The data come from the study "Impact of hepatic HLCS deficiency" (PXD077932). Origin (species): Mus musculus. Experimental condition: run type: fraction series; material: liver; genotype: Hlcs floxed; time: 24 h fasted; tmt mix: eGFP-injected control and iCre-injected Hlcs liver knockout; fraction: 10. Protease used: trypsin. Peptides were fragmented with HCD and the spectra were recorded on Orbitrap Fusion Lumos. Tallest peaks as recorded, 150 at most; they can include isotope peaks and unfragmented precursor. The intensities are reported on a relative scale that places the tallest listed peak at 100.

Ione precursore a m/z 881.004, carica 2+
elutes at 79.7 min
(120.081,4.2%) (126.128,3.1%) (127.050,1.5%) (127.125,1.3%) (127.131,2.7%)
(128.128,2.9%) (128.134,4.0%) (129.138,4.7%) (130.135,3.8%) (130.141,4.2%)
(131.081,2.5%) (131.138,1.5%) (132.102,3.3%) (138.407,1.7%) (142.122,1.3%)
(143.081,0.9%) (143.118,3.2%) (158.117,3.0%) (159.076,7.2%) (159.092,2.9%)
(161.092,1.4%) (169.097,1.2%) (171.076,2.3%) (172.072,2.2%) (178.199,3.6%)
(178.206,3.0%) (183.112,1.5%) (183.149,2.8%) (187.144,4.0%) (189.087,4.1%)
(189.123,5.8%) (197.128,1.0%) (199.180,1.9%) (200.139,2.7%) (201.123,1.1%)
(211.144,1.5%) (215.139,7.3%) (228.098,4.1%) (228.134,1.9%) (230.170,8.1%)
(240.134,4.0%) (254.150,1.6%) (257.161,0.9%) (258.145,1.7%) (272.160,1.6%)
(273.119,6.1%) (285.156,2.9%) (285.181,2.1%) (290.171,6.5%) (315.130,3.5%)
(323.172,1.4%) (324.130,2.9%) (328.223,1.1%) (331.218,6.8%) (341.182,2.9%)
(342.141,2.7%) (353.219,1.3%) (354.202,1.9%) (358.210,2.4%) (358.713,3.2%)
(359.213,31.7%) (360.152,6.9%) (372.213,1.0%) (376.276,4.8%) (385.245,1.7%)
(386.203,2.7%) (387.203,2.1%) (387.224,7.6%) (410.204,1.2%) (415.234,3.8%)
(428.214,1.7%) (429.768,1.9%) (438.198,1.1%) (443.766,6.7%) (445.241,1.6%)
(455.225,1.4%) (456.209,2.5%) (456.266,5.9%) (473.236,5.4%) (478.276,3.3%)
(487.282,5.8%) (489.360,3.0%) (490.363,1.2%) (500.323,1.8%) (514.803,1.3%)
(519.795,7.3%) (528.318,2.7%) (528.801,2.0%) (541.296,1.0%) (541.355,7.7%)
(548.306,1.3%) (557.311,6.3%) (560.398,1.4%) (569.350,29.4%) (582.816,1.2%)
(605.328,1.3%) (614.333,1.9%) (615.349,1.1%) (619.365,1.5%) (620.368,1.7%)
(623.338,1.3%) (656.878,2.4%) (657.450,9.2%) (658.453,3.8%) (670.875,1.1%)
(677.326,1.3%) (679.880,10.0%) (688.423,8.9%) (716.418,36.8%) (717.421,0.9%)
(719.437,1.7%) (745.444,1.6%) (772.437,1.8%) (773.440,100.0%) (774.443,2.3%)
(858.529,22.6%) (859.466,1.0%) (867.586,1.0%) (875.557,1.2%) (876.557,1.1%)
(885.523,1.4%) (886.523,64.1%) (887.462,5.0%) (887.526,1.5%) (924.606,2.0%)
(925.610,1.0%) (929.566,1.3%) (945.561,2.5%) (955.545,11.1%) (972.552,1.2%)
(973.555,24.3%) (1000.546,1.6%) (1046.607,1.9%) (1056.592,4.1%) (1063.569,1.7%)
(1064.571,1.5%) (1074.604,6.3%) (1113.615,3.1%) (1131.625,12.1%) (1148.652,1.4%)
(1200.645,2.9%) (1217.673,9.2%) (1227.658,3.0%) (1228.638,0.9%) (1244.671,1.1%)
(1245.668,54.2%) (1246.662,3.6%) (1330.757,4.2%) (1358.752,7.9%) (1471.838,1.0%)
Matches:
#1 [TMT6plex]-EPLFGISTGNIITGL	confident
Elemental formula: C78[13C]4H134N17[15N]O24; Theoretical neutral mass: 1759.9923 Da; Organism: Mus musculus; Precursor neutral mass: 1759.993 Da; Order not shown by the fragments: none
Explained peaks: 132.10 = y1, 189.12 = y2, 290.17 = y3, 359.21 = b1, 456.27 = b2, 569.35 = b3, 716.42 = b4, 773.44 = b5, 886.52 = b6, 973.56 = b7, 1074.60 = b8, 1131.63 = b9, 1245.67 = b10, 1358.75 = b11, 1471.84 = b12, 272.16 = y3-H2O, 385.25 = y4-H2O, 955.55 = b7-H2O, 1056.59 = b8-H2O, 1113.62 = b9-H2O, 1227.66 = b10-H2O, 1228.64 = b10-NH3, 331.22 = a1, 541.36 = a3, 688.42 = a4, 745.44 = a5, 858.53 = a6, 945.56 = a7, 1046.61 = a8, 1217.67 = a10, 1330.76 = a11, 131.08 = internal TG-CO, 159.08 = internal TG, 161.09 = internal ST-CO, 171.08 = internal ST-H2O, 172.07 = internal GN, 183.11 = internal IS-H2O, 183.15 = internal PL-CO, 187.14 = internal IT-CO, 189.09 = internal ST, 197.13 = internal IT-H2O, 200.14 = internal NI-CO, 201.12 = internal IS, 211.14 = internal PL, 215.14 = internal IT, 228.13 = internal NI, 240.13 = internal GIS-H2O, 258.15 = internal GIS, 273.12 = internal TGN, 285.16 = internal GNI, 328.22 = internal IIT, 358.21 = internal PLF, 360.15 = internal STGN, 386.20 = internal TGNI, 415.23 = internal PLFG, 528.32 = internal PLFGI, 615.35 = internal PLFGIS, 120.08 = imm(F), 230.17 = tag ion, 126.13 = reporter, 127.13 = reporter, 127.13 = reporter, 128.13 = reporter, 128.13 = reporter, 129.14 = reporter, 130.14 = reporter, 130.14 = reporter, 131.14 = reporter, 717.42 = b4 isotope, 774.44 = b5 isotope, 887.53 = b6 isotope, 1246.66 = b10 isotope